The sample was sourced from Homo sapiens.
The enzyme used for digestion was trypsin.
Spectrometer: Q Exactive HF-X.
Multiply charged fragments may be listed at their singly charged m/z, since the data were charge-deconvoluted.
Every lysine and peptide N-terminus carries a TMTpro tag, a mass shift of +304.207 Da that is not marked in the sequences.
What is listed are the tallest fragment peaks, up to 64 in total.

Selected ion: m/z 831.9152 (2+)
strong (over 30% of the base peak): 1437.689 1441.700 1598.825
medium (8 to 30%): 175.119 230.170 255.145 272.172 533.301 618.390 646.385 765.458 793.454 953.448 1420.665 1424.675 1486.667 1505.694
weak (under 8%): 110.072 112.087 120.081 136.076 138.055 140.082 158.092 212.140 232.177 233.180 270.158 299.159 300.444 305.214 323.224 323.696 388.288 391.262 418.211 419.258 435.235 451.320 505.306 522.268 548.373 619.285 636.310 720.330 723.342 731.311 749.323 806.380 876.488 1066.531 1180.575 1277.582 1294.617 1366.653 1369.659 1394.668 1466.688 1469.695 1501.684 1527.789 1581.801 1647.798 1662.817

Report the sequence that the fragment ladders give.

For the precursor at m/z 831.9152 in charge state 2+, the neutral mass is 1661.816 Da.

Here is the y series, read from the C-terminus and starting from water plus a proton (19.018):
y1 175.119: +156.101 = R
y2 272.172: +97.053 = P
y3 435.235: +163.063 = Y
y4 522.268: +87.033 = S
y5 636.310: +114.042 = N
y6 723.342: +87.032 = S
From the final y ion to the full peptide (MH+): 939.48 = unidentified residues

b fragments, read from the N-terminus, starting with one proton (1.007):
b1 419.258: +418.251 = N with the terminal +304.21
b2 533.301: +114.043 = N
b3 646.385: +113.084 = L/I
b4 793.454: +147.069 = F

b 793.454 plus y 723.342 differs from the neutral mass plus two protons by 147.03 = M(+15.99)

The matching sequence is NNIFM[Oxidation]SNSYPR, which has a calculated mass of 1661.816 Da. The masses do not tell L from I, so that choice is not read from the ladders.

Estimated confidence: secure, 99%
Peak labels:
112.087 → imm(R-NH3)
120.081 → imm(F)
136.076 → imm(Y)
158.092 → y1-NH3
175.119 → y1
255.145 → y2-NH3
272.172 → y2
305.214 → intact tag
391.262 → a1
418.211 → y3-NH3
419.258 → b1
435.235 → y3
505.306 → a2
522.268 → y4
533.301 → b2
618.390 → a3
619.285 → y5-NH3
636.310 → y5
646.385 → b3
723.342 → y6
765.458 → a4
793.454 → b4
806.380 → y7-CH4SO
876.488 → b5-CH4SO
953.448 → y8-CH4SO
1066.531 → y9-CH4SO
1180.575 → y10-CH4SO
1662.817 → precursor